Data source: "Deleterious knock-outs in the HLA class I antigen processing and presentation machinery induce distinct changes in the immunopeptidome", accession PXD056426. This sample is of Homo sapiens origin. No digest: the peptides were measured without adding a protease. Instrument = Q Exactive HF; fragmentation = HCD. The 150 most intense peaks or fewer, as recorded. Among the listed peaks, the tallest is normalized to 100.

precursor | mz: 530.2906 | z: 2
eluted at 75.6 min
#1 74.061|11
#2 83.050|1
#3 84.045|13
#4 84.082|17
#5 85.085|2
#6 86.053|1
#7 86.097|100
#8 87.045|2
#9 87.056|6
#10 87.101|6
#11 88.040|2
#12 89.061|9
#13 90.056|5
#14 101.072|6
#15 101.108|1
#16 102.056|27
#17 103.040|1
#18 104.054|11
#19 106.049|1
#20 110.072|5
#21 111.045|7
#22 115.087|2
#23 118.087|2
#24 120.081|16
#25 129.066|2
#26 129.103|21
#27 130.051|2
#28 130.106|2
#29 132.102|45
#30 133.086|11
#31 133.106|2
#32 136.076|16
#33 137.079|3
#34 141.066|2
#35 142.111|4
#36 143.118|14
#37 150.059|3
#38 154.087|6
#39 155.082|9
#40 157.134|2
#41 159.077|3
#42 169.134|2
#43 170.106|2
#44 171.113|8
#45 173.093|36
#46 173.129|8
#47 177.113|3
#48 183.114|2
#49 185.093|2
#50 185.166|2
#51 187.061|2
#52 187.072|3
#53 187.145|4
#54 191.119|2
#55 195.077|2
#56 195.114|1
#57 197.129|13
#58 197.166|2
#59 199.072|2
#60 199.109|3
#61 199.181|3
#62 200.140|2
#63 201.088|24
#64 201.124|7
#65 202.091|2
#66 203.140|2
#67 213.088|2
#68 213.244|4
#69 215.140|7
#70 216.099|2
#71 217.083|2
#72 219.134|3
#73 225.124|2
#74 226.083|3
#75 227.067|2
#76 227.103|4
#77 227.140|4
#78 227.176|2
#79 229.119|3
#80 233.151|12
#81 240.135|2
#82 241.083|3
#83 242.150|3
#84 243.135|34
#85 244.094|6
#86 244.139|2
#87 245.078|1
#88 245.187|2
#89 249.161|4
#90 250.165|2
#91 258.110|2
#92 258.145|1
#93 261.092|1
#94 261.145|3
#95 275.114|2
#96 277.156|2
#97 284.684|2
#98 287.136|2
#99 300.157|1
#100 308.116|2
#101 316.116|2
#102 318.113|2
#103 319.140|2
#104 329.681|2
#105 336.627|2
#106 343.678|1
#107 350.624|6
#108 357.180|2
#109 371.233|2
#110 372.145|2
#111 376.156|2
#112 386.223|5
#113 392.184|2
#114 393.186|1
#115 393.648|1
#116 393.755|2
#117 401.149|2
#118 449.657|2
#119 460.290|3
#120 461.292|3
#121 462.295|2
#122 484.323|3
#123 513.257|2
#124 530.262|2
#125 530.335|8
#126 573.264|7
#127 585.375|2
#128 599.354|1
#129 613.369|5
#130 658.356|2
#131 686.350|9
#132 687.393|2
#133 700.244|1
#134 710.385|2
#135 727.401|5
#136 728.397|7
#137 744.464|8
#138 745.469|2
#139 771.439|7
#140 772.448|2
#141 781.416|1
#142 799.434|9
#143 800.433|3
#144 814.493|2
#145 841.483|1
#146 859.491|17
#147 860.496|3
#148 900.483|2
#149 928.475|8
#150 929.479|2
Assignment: AEDTRLIEL
Certainty: high
Alternatives: none in contention
Modified residues: none
Elemental formula: C45H78N12O17
Calculated mass: 1058.5608 Da
Intensity explained: 49%
Source protein: DENN domain-containing protein 4C (DENND4C, Q5VZ89)
Species: Homo sapiens
Precursor neutral mass: 1058.567 Da
Interpreted peaks:
- imm(T), 74.061
- imm(E-H2O), 84.045
- imm(L/I), 86.097
- imm(L/I) M+1, 87.101
- imm(D), 88.040
- imm(E), 102.056
- y1, 132.102
- y1 M+1, 133.106
- a2, 173.093
- internal DT-H2O, 199.072
- internal LI-CO, 199.181
- b2, 201.088
- b2 M+1, 202.091
- internal DT, 217.083
- internal ED-H2O, 227.067
- internal LI, 227.176
- y2-H2O, 243.135
- y2-H2O M+1, 244.139
- internal ED, 245.078
- y2, 261.145
- b5²⁺, 287.136
- b3, 316.116
- b6²⁺, 343.678
- internal TRLI, 484.323
- b5, 573.264
- a6, 658.356
- b6, 686.350
- y6, 744.464
- y6 M+1, 745.469
- a7, 771.439
- a7 M+1, 772.448
- b7-H2O, 781.416
- b7, 799.434
- b7 M+1, 800.433
- y7-H2O, 841.483
- y7, 859.491
- y7 M+1, 860.496
- a8, 900.483
- b8, 928.475
- b8 M+1, 929.479